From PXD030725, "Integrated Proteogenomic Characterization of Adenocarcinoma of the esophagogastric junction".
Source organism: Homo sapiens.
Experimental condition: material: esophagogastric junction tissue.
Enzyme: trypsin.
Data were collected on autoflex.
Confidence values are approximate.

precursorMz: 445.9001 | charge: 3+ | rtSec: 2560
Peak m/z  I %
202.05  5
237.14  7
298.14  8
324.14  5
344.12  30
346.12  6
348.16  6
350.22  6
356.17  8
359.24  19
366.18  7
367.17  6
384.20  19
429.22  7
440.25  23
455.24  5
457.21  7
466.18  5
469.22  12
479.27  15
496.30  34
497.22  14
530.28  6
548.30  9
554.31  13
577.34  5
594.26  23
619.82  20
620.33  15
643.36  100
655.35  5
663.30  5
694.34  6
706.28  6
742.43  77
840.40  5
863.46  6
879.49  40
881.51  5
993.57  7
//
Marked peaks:
ion	m/z
y3 +ALR	359.24
y4 +H	496.30
y5 +F	643.36
y6 +V	742.43
y7 +H	879.49
y7++	440.25
y9++ +DL	554.31
y10++ +M	619.82
b3 +PMD	344.12
b4 +L	457.21
b5 +H	594.26
b7 +VF	840.40
y4-NH3	479.27
a4	429.22
int(LHV)	350.22
int(FHA)	356.17
int(DLH)	366.18
int(VFHA)	455.24
int(MDLH)	497.22
Best hit: PMDLHVFHALR
Posterior probability: 99%
Modifications: none
Calculated monoisotopic mass: 1334.6918 Da
Precursor mass error: -9.9 ppm
Explained intensity: 75%
Cleavages seen: 8 of 10
Protein: Prolow-density lipoprotein receptor-related protein 1 (LRP1, Q07954)
Taxon: Homo sapiens
Precursor neutral mass: 1334.678 Da